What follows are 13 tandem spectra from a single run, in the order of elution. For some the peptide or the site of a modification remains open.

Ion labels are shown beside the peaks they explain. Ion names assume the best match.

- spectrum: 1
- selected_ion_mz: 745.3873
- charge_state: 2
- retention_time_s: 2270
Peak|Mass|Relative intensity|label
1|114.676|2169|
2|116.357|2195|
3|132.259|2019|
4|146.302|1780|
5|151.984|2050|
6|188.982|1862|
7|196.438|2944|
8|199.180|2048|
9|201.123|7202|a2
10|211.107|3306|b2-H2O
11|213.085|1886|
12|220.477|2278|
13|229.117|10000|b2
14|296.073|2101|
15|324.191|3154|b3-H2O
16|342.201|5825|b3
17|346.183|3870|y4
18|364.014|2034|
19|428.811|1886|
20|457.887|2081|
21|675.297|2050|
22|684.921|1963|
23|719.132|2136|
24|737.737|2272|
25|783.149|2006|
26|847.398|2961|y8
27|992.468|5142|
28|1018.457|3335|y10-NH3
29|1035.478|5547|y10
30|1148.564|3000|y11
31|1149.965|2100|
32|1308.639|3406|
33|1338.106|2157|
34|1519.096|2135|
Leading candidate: EVLLSTSQER[+0.9840]GGGR
Certainty: 75%
Other contenders: EVLLSTSQ[+0.9840]ERGGGR (5%)
Positional isomers that this scan does not fully resolve.
Observed mass: 1488.760 Da

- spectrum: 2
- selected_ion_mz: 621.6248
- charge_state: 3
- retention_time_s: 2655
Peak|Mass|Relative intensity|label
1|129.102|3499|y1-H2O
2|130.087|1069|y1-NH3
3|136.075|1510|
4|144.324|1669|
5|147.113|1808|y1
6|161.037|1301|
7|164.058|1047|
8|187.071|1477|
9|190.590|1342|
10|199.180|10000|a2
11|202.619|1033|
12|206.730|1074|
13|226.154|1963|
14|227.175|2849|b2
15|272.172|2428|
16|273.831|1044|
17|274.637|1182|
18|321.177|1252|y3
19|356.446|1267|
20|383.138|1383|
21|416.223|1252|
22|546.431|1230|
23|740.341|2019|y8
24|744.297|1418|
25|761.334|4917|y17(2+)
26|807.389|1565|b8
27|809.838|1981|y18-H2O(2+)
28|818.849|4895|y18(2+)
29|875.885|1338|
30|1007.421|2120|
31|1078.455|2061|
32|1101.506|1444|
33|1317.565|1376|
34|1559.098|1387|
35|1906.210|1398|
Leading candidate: LLDGEGSLASGTGSSTSSSK with a sodium ion in place of a proton (+21.982 Da); the site is not settled
Certainty: 40%
Other contenders: none close
Observed mass: 1861.853 Da

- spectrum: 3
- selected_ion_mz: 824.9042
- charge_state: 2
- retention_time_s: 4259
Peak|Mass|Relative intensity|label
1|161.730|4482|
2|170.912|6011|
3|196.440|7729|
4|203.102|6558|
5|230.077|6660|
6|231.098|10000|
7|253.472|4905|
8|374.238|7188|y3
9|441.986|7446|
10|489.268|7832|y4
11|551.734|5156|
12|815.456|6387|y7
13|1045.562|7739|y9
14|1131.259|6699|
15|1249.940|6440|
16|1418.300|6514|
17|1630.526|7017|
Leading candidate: SNDSSLTEVNLN[+0.9840]NIK
Certainty: 85%
Other contenders: none close
Error: -0.8 ppm; Share of listed intensity explained: 25%; Observed mass: 1647.794 Da

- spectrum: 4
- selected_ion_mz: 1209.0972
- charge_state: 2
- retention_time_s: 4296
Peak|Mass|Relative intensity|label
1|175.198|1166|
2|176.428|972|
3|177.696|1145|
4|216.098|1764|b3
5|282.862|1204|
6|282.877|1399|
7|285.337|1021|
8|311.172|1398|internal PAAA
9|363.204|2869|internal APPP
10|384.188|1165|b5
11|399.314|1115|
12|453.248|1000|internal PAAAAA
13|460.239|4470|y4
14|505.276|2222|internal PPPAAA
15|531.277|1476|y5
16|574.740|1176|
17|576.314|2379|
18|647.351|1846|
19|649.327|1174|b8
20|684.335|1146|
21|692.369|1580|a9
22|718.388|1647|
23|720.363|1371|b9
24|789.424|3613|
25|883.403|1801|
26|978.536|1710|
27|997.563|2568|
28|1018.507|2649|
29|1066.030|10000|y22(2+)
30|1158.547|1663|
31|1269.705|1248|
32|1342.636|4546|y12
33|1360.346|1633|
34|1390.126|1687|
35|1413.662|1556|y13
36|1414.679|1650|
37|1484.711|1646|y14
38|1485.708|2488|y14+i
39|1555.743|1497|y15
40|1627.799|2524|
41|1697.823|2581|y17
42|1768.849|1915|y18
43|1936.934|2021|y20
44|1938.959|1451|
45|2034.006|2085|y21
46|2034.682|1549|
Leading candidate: SGAAPPPAAAAAAAPVVEEEEAPESK
Certainty: 90%
Other contenders: none close
Error: +1.7 ppm; Share of listed intensity explained: 55%; Observed mass: 2416.180 Da

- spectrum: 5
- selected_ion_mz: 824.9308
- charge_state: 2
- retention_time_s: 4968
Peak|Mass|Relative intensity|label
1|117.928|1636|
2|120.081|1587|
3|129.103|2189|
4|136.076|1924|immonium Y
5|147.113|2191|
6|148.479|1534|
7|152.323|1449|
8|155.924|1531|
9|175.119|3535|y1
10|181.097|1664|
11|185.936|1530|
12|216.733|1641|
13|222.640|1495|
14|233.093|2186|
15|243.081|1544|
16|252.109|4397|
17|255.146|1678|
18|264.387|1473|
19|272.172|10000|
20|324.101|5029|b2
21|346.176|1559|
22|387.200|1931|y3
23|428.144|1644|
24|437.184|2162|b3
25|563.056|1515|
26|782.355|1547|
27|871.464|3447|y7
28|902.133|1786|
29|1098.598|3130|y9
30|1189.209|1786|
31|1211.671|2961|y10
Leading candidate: YC[+57.0215]LINIDIQKPDR with an M+1 precursor
Certainty: 99%
Other contenders: none close
Share of listed intensity explained: 33%; Observed mass: 1647.847 Da (M+1 peak)

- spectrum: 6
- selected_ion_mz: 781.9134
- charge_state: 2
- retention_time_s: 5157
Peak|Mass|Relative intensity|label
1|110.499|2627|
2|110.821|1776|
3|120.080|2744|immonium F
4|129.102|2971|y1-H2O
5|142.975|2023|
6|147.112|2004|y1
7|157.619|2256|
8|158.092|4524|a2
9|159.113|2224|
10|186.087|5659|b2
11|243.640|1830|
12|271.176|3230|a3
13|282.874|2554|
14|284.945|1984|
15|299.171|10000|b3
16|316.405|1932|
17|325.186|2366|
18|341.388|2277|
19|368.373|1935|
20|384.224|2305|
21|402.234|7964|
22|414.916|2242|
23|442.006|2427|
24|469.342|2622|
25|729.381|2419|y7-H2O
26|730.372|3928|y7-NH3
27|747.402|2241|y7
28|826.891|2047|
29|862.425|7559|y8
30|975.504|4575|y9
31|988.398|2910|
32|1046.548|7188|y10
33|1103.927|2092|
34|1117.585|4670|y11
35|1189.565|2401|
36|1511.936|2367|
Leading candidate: NALFAAIN[+0.9840]QGSNITK
Certainty: 98%
Other contenders: none close
Error: +1.4 ppm; Share of listed intensity explained: 54%; Observed mass: 1561.812 Da

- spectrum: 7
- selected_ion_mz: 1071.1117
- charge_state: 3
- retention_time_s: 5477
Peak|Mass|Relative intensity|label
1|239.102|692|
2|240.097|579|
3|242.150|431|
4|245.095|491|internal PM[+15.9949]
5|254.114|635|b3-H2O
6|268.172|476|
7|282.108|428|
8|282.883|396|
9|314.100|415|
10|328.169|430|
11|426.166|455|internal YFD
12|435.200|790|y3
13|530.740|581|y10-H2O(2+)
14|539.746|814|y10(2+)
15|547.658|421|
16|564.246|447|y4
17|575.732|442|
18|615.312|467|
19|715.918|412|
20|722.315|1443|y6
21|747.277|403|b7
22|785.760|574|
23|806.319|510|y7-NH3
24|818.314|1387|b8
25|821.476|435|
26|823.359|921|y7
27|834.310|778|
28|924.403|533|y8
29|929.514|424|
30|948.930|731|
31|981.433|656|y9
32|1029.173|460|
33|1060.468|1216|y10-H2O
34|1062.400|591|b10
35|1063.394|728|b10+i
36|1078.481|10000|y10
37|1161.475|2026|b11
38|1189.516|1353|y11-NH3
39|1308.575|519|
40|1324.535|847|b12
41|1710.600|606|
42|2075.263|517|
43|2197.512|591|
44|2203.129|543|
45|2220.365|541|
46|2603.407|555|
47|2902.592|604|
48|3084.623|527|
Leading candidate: PSSPSC[+57.0215]MAPM[+15.9949]VYFDC[+57.0215]STAQPGTTGTEC[+57.0215]QK
Certainty: 85%
Other contenders: none close
Error: +1.9 ppm; Share of listed intensity explained: 66%; Observed mass: 3210.313 Da

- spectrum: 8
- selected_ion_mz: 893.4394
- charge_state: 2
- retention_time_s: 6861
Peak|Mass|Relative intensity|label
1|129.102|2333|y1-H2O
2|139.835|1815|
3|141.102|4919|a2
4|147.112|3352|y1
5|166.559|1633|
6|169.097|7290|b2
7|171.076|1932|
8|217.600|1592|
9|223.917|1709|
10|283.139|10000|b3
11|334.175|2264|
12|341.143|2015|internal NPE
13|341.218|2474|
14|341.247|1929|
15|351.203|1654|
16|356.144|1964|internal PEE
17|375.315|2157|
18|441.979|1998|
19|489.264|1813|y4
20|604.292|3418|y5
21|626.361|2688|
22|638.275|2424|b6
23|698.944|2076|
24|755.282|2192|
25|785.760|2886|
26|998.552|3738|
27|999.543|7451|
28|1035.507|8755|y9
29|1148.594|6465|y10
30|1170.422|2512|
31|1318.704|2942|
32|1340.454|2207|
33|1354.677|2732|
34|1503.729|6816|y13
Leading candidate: PANPEEIGNFIDDNLK
Certainty: 90%
Other contenders: none close
Error: +3.4 ppm; Share of listed intensity explained: 54%; Observed mass: 1784.864 Da

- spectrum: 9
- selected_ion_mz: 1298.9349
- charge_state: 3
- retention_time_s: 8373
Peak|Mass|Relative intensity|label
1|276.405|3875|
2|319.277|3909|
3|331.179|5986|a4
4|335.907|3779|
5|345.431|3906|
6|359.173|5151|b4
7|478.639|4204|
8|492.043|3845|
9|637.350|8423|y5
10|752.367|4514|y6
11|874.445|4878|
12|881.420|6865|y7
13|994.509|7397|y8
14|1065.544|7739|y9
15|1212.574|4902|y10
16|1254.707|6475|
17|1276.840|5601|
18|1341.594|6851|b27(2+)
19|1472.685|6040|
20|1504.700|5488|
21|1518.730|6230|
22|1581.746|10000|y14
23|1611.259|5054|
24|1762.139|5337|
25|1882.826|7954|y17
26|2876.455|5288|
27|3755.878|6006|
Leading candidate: MGAVSQTNVNLVGSHC[+57.0215]GVSIGEDGPSQM[+15.9949]ALEDLAMFR with an M+1 precursor
Certainty: 75%
Other contenders: MGAVSQTNVN[+0.9840]LVGSHC[+57.0215]GVSIGEDGPSQM[+15.9949]ALEDLAMFR (5%); MGAVSQTN[+0.9840]VNLVGSHC[+57.0215]GVSIGEDGPSQM[+15.9949]ALEDLAMFR (5%)
A deamidated peptide is hard to tell from a heavier isotope of the unmodified one.
Observed mass: 3893.783 Da (M+1 peak)

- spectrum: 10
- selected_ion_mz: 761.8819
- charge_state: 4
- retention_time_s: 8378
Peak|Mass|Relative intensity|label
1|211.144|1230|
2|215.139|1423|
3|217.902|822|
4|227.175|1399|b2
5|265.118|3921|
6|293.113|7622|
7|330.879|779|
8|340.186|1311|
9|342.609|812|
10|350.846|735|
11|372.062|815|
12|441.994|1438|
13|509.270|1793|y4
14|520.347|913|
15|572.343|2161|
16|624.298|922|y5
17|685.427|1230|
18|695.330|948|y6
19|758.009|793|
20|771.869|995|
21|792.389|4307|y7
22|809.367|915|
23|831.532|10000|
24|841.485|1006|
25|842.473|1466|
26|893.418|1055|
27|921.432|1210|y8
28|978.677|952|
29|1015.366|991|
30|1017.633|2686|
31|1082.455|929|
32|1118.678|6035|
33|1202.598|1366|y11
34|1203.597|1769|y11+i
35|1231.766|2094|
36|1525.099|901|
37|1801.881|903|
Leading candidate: LLPLEETYLFHDFHSPALEPADFQSK
Certainty: 90%
Other contenders: none close
Error: +0.6 ppm; Share of listed intensity explained: 19%; Observed mass: 3043.498 Da

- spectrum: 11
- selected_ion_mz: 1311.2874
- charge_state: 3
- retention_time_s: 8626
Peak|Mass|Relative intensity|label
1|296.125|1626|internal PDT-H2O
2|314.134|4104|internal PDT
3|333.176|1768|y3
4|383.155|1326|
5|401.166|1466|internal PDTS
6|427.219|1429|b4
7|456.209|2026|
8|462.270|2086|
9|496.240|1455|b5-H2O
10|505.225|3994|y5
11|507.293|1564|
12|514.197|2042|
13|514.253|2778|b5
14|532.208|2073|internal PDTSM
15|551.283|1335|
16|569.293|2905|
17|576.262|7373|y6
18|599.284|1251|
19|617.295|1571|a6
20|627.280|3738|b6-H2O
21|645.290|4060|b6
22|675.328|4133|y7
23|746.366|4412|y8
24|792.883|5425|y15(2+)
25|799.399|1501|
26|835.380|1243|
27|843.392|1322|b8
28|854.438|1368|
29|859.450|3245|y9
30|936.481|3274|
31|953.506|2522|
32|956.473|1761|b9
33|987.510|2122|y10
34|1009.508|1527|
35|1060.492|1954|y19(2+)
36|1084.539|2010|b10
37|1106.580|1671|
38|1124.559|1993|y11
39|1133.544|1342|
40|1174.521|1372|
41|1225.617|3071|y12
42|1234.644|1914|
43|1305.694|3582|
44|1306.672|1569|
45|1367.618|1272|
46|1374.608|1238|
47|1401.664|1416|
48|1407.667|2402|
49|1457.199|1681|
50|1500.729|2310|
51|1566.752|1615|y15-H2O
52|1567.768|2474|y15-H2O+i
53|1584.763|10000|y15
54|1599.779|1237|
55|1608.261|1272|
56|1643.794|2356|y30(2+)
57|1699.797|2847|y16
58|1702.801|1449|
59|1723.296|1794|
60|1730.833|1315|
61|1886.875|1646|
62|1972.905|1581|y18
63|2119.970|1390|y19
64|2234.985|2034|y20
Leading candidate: LPDTSMPTIQNSVNVVDFSWDPFDTHQLAVAGDDAK with an M+1 precursor
Certainty: 98%
Other contenders: none close
Share of listed intensity explained: 62%; Observed mass: 3930.840 Da (M+1 peak)

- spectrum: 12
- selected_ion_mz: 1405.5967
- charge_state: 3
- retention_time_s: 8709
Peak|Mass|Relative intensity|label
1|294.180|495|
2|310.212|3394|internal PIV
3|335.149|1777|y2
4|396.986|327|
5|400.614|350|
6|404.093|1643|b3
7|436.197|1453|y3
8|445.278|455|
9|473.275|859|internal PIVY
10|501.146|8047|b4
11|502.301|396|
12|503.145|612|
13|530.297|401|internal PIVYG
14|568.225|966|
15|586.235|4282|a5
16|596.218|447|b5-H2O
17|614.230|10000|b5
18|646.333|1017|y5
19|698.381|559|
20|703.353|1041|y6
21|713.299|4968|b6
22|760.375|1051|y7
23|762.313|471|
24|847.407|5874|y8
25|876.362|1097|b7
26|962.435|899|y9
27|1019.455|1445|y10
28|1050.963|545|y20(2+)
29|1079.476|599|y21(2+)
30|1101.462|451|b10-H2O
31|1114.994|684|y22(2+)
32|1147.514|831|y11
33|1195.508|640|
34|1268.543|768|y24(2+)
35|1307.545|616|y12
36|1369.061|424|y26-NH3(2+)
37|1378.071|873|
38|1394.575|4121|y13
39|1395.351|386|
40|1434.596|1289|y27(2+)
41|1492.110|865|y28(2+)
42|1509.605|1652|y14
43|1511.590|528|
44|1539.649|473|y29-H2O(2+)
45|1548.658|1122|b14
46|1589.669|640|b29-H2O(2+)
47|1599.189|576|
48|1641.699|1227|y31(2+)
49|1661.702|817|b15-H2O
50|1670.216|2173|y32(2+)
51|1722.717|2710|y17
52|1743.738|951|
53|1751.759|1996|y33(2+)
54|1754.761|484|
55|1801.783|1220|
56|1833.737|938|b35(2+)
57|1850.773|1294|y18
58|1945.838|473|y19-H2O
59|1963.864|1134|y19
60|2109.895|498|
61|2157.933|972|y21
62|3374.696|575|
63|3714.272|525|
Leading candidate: C[+39.9949]MEPIVYGSVLDNSMFC[+57.0215]AGHLQGGVDSC[+57.0215]QGDSGGPLTC[+57.0215]R
Certainty: 70%
Other contenders: none close
Observed mass: 4213.768 Da

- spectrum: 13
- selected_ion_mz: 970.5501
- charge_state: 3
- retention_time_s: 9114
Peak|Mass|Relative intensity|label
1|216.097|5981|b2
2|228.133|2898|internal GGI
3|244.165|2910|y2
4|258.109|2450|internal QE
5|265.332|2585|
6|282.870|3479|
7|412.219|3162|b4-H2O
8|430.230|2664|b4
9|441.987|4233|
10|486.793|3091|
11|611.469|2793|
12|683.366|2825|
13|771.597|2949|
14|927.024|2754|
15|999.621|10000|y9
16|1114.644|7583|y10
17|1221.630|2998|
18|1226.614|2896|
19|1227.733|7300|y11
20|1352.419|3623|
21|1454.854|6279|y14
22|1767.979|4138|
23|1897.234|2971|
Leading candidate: NTTLRLLQ[+0.9840]AQESVGGILDPVLSVFLPK
Certainty: 35%
Other contenders: NTTLRLLQAQ[+0.9840]ESVGGILDPVLSVFLPK (35%); NTTLRLLQAQESVGGILDPVLSVFLPK with an M+1 precursor (15%)
A deamidated peptide is hard to tell from a heavier isotope of the unmodified one.
Observed mass: 2908.628 Da

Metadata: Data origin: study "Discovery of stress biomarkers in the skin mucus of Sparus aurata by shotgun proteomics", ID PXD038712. The sample originates from Sparus aurata. Recorded for this sample: material: skin mucus; treatment: hypoxia. The protease here was trypsin. Acquisition instrument: Q Exactive.